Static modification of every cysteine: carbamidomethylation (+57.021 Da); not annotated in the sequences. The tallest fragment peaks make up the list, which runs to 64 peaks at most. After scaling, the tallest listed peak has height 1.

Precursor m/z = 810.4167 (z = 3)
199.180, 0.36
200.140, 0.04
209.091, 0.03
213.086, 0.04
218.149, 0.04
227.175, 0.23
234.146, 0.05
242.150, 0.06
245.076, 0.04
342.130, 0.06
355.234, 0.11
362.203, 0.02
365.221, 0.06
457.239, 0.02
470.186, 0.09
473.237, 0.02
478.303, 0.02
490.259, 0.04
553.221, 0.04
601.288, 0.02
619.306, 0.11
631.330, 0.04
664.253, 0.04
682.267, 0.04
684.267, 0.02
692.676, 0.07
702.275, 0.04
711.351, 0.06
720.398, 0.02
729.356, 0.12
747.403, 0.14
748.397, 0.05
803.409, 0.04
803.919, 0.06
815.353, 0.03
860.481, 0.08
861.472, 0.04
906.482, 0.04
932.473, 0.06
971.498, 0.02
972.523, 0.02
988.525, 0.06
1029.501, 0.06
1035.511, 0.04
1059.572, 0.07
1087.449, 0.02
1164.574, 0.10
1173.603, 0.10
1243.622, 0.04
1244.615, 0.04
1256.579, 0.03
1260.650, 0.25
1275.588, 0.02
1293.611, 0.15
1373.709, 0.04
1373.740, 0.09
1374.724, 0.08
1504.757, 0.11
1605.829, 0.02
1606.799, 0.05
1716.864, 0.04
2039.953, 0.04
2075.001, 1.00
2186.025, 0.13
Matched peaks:
m/z 234.146: y2 +SK
m/z 362.203: y3 +Q
m/z 490.259: y4 +Q
m/z 619.306: y5 +E
m/z 747.403: y6 +K
m/z 860.481: y7 +I
m/z 988.525: y8 +Q
m/z 1059.572: y9 +A
m/z 1173.603: y10 +N
m/z 1260.650: y11 +S
m/z 1373.740: y12 +L
m/z 1504.757: y13 +M
m/z 1605.829: y14 +T
m/z 803.409: y14^2+
m/z 2075.001: y18
m/z 227.175: b2 +LL
m/z 355.234: b3 +Q
m/z 473.237: y4-NH3
m/z 601.288: y5-H2O
m/z 971.498: y8-NH3
m/z 1243.622: y11-NH3
m/z 1716.864: y15-NH3
m/z 1029.501: y18-NH3^2+
m/z 2186.025: y19-NH3
m/z 199.180: a2
m/z 213.086: internal PD
m/z 242.150: internal LQ
m/z 245.076: internal DE
m/z 342.130: internal PDE
m/z 470.186: internal QPDE
m/z 702.275: internal PDEQTM
m/z 1244.615: y11-NH3 M+1
Sequence: LLQPDEQTMLSNAQIKEQQSK (confidence 99%)
Theoretical neutral mass: 2428.2268 Da
Error: +0.6 ppm
Matched intensity: 70%
Bond coverage: 15 of 20
Source protein: Uncharacterized protein (SMACR_04566, A0A8S9A3H8)
Taxon: Sordaria macrospora
Measured neutral mass: 2428.228 Da
Likely co-fragmented peptide: GAAKEEEWNQLFAK [z=2] - y2 218.149, y3 365.221, b5 457.239, y4 478.303, y6 720.398, y7 906.482, b11 1256.579, y10 1293.611

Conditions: Species: Sordaria macrospora. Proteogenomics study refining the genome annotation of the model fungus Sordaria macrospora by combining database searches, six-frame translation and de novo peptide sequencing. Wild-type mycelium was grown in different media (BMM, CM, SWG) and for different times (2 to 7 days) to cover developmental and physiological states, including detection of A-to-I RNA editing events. The sample: strain: R19027 (wild type); genotype: wild type; genome: PRJNA391581; material: mycelium; time: 7 days; medium: BMM liquid medium; method: trypsin digestion, pH 8. The peptides come from proteins digested with trypsin.